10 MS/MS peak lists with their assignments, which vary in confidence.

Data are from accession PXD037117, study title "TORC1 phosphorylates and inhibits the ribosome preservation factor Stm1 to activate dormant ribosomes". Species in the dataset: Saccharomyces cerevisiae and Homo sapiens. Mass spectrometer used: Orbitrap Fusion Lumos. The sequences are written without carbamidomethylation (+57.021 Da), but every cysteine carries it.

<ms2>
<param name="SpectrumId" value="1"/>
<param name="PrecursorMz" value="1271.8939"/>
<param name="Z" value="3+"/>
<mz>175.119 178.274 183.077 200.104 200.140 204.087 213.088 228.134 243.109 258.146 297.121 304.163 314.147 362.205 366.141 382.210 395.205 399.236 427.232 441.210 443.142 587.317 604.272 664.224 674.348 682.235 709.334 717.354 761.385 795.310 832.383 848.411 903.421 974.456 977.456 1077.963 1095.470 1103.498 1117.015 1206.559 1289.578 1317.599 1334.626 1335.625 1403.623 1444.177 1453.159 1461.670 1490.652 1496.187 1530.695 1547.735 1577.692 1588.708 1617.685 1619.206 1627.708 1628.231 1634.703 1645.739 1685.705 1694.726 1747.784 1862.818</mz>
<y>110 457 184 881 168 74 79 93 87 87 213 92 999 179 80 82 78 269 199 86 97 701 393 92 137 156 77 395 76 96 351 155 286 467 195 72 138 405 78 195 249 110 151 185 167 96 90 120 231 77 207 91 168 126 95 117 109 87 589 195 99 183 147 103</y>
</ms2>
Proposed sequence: no reliable match

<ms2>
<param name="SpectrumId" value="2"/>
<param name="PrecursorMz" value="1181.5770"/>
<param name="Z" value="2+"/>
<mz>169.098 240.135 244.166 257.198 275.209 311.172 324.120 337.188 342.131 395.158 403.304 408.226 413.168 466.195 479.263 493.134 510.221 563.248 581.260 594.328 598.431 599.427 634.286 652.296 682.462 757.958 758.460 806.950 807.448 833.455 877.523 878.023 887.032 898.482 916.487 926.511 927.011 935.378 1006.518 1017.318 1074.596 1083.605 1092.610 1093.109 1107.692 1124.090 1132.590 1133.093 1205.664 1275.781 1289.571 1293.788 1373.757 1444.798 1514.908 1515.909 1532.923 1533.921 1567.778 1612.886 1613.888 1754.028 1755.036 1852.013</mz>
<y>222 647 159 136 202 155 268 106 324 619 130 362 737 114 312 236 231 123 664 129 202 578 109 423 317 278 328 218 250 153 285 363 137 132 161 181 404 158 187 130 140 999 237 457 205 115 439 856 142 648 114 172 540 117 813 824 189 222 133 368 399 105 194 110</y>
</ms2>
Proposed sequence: [+42.0106]-S[+79.9663]ETAPAAPAAPAPAEKT[+79.9663]PVKKK 80%; alternatively [+42.0106]-SET[+79.9663]APAAPAAPAPAEKT[+79.9663]PVKKK 15%
The fragments leave the site open.
Fragment matches, assuming the first: p-H3PO4²⁺ M+1 at 1133.093, y15-H3PO4 M+1 at 1515.909, y15-H3PO4 at 1514.908, b4-H3PO4 at 413.168, b6-H3PO4 at 581.260, y12-H3PO4 at 1275.781, internal APA at 240.135, y5 at 599.427, y12 at 1373.757, p-H3PO4²⁺ at 1132.590, b7-H3PO4 at 652.296, y15 M+1 at 1613.888, y15 at 1612.886, y18-H3PO4²⁺ M+1 at 878.023, internal PAAPA at 408.226, y15-H3PO4²⁺ M+1 at 758.460, b3-H3PO4 at 342.131, y6-H3PO4 at 682.462, internal PAAPAA at 479.263, y18-H3PO4²⁺ at 877.523, y15-H3PO4²⁺ at 757.958, y15²⁺ M+1 at 807.448, b4-H2O at 493.134, b5-H3PO4 at 510.221, internal AP at 169.098, y15²⁺ at 806.950, y10-H3PO4 at 1107.692, y2 at 275.209, y18-H3PO4 M+1 at 1755.036, y18²⁺ at 926.511, internal APAA at 311.172, y16-H2O²⁺ at 833.455, y10 at 1205.664, y2-H2O at 257.198, y3 at 403.304, internal PAPAEK at 594.328, y13 at 1444.798, y18 at 1852.013, internal PAAP at 337.188, y18-H3PO4 at 1754.028

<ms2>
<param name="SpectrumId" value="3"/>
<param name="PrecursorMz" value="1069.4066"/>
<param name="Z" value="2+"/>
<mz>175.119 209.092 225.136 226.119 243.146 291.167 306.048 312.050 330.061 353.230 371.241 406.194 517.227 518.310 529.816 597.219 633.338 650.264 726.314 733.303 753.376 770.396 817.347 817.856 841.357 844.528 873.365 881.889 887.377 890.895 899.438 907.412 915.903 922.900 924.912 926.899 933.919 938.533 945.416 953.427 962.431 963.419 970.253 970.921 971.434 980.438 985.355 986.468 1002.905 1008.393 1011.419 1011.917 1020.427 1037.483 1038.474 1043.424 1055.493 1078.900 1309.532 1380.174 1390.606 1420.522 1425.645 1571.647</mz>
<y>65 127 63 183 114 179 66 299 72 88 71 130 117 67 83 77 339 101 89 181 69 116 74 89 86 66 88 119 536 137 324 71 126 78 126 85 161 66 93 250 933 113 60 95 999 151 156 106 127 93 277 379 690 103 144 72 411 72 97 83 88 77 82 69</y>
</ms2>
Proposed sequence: NKKFDHESS[+79.9663]PGT[+79.9663]DEDKSG 98%
Fragment matches: p-H3PO4²⁺ at 1020.427, y9-H3PO4 at 887.377, b9-H3PO4 at 1055.493, b5 at 633.338, b7 at 899.438, b2-NH3 at 226.119, y7-H3PO4 at 733.303, y3 at 291.167, y9 at 985.355, y4 at 406.194, y5-H2O at 517.227, b6 at 770.396, b2 at 243.146, b8 at 986.468, y6 at 650.264, b3-H2O at 353.230, b3 at 371.241, b6-NH3 at 753.376, b4 at 518.310, b2-H2O at 225.136

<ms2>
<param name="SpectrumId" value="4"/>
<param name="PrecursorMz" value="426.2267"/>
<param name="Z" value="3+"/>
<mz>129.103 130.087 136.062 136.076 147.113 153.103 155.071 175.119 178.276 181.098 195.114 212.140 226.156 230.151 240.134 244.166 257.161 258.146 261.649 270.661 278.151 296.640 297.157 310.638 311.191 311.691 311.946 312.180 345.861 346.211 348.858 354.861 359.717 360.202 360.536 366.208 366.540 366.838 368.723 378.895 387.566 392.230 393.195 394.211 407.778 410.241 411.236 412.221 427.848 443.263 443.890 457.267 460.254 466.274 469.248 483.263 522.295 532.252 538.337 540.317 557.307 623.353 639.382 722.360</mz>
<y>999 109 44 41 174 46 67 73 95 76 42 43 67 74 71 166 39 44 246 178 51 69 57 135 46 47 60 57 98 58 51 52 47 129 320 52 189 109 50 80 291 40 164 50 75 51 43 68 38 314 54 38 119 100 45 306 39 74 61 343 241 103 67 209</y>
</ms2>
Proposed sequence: TKKPTT[+79.9663]PPAQK 80%; alternatively TKKPT[+79.9663]TPPAQK 15%
The fragments leave the site open.
Fragment matches, assuming the first: y1-H2O at 129.103, y5 at 540.317, y4 at 443.263, y5²⁺ at 270.661, y1 at 147.113, y1-NH3 at 130.087, y6-H3PO4 at 623.353, b2 at 230.151, b6-H3PO4 at 639.382, b5-H2O at 538.337, y3 at 346.211, y6-H3PO4²⁺ at 312.180, internal PAQ at 297.157, internal PPAQ at 394.211, b7-H3PO4²⁺ at 368.723, y2-NH3 at 258.146, b2-H2O at 212.140, y2-H2O at 257.161

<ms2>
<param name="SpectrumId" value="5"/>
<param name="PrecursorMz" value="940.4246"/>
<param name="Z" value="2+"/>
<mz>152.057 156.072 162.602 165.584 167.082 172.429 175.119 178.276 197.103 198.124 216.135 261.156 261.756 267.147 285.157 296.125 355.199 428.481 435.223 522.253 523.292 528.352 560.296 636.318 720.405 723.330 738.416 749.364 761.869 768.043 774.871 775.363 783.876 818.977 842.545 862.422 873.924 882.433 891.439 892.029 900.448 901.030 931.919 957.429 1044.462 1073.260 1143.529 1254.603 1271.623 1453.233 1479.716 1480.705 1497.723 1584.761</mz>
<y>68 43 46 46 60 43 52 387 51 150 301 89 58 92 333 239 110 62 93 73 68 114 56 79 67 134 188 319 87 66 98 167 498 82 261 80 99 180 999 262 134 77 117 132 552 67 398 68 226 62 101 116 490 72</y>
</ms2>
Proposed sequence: SKS[+79.9663]PEKVSSFSNSSSNK 95%
Fragment matches: p-H3PO4²⁺ at 891.439, y10 at 1044.462, y15-H3PO4²⁺ at 783.876, y14 at 1497.723, y11 at 1143.529, b3-H3PO4 at 285.157, y14²⁺ at 749.364, b2 at 216.135, y12 at 1271.623, b7-H3PO4 at 738.416, b2-H2O at 198.124, y7 at 723.330, y9 at 957.429, p-NH3²⁺ at 931.919, y14-NH3 at 1480.705, internal PEK at 355.199, y14-H2O at 1479.716, y4 at 435.223, y2 at 261.156, y5 at 522.253, y12-NH3 at 1254.603

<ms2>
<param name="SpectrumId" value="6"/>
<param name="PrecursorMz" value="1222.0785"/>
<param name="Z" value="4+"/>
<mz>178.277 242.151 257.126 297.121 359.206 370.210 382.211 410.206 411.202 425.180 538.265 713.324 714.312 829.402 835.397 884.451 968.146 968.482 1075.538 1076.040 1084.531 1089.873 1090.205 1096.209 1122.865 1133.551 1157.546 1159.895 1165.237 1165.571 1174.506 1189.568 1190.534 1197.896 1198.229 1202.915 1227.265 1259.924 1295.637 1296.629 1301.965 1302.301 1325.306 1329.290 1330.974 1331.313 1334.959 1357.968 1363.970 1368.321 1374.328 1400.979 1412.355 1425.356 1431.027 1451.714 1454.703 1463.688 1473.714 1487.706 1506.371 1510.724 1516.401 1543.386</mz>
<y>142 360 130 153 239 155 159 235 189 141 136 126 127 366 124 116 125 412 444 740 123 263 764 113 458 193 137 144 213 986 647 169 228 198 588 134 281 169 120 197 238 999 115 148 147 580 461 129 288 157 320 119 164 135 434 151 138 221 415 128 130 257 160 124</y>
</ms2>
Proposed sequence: unknown

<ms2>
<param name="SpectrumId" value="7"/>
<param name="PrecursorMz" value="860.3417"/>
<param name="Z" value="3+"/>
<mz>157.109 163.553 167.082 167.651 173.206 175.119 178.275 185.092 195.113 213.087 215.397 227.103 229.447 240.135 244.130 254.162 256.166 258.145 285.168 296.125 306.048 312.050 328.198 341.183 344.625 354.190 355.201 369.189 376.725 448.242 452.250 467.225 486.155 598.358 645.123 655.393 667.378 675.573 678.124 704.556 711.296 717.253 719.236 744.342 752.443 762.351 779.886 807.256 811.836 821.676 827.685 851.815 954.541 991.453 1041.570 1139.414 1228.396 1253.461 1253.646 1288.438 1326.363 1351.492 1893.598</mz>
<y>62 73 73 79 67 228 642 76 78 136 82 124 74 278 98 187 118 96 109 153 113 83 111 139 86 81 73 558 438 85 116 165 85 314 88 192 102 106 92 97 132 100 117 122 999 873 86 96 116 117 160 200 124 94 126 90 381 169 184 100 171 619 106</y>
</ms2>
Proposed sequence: no peptide assigned

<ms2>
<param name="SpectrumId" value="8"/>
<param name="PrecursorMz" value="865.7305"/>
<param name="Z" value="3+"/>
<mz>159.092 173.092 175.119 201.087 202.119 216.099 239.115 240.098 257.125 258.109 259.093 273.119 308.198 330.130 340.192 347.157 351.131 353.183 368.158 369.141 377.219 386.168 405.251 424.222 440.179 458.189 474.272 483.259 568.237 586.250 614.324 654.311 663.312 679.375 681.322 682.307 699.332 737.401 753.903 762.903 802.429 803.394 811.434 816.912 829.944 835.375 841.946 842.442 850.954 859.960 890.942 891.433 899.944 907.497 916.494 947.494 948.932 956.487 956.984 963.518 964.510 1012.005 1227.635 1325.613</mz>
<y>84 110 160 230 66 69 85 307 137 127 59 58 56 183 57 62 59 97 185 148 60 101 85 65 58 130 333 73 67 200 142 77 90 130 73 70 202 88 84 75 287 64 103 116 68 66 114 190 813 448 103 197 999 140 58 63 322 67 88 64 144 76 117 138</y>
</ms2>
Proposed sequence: no reliable match

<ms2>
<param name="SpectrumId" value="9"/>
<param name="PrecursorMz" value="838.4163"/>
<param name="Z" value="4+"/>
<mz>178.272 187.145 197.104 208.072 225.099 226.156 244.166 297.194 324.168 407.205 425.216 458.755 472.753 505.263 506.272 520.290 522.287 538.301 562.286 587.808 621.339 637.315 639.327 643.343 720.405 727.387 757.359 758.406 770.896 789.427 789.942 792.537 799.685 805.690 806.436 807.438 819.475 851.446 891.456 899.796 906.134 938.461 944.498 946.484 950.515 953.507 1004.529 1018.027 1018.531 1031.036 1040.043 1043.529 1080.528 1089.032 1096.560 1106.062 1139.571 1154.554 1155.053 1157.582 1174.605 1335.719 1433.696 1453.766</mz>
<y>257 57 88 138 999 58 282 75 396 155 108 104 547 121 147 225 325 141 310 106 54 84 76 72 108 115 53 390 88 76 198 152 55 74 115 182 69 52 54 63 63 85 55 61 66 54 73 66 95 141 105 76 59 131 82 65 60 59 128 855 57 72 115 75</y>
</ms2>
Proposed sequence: SHVTIPTAHVMPS[+79.9663]TLGTSPAKPNSTPVGPSSSK 35%; alternatively SHVTIPTAHVMPSTLGTS[+79.9663]PAKPNSTPVGPSSSK 30%; alternatively SHVTIPTAHVMPST[+79.9663]LGTSPAKPNSTPVGPSSSK 25%; alternatively SHVTIPTAHVMPSTLGT[+79.9663]SPAKPNSTPVGPSSSK 10%
The fragments leave the site open.
Fragment matches, assuming the first: b2 at 225.099, y12 at 1157.582, b9²⁺ at 472.753, b3 at 324.168, y8 at 758.406, b10²⁺ at 522.287, y6 at 562.286, b5-H2O at 520.290, b8 at 807.438, b4-H2O at 407.205, internal PTAHV at 506.272, b5 at 538.301, y22²⁺ at 1089.032, y23²⁺ M+1 at 1155.053, y5 at 505.263, y15²⁺ at 727.387, b4 at 425.216, b11²⁺ at 587.808, y22-H3PO4²⁺ at 1040.043, a2 at 197.104, y28³⁺ at 938.461, internal PTAHVM at 637.315, b8-H2O at 789.427, internal PAK at 297.194, y15 at 1453.766, y13²⁺ at 643.343, y10 at 946.484, y12-H2O at 1139.571, y23²⁺ at 1154.554, y22-NH3²⁺ at 1080.528, internal KP at 226.156, b11 at 1174.605, b9 at 944.498

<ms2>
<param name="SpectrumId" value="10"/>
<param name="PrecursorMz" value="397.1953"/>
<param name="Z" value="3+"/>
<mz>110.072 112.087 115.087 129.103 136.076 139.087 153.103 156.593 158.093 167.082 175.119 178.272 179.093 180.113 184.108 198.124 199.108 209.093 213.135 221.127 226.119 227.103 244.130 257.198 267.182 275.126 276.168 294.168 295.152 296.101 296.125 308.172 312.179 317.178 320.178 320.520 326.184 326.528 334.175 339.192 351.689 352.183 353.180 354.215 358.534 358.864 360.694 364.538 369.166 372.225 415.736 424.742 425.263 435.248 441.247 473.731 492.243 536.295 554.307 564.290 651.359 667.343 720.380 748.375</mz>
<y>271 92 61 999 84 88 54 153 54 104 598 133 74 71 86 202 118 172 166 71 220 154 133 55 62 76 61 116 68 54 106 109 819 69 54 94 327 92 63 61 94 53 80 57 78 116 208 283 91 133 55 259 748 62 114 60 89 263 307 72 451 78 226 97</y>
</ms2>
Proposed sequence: not identified